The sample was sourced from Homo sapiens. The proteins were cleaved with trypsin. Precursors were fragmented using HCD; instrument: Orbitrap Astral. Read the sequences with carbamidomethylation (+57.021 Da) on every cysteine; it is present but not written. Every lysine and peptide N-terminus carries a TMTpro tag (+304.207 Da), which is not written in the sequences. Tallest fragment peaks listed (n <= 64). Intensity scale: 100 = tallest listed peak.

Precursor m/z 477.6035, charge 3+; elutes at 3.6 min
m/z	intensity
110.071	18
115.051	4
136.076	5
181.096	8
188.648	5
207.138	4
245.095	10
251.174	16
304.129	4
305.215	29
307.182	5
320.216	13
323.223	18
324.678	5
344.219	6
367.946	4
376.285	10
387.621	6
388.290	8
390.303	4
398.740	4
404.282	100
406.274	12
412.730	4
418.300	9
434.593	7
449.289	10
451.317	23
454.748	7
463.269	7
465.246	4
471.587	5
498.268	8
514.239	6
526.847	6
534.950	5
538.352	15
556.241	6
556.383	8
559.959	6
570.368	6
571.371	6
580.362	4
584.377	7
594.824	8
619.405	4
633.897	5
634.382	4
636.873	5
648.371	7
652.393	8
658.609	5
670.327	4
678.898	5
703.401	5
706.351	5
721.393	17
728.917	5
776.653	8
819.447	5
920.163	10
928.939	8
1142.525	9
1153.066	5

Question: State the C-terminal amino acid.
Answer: Lysine (K)

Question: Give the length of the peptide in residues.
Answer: The peptide has 7 residues.

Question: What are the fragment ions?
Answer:
tag ion	305.215
a1	376.285
b1	404.282
y1	451.317
y2	538.352
y3-H2O	634.382
b3	648.371
y3	652.393

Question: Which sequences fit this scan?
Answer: VPM(ox)MNSK
Confidence: highly likely, 90%
Other contenders: VPMM(ox)NSK (less likely, 10%)
Same sequence; the site is what is uncertain.

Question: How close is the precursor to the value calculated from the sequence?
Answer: Taking 477.6046 as the calculated m/z, the error equals -2.2 ppm.

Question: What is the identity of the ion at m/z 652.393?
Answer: m/z 652.393 is due to y3, that is, the last 3 residues (NSK), charge 1+.

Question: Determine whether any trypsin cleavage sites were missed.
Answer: None present.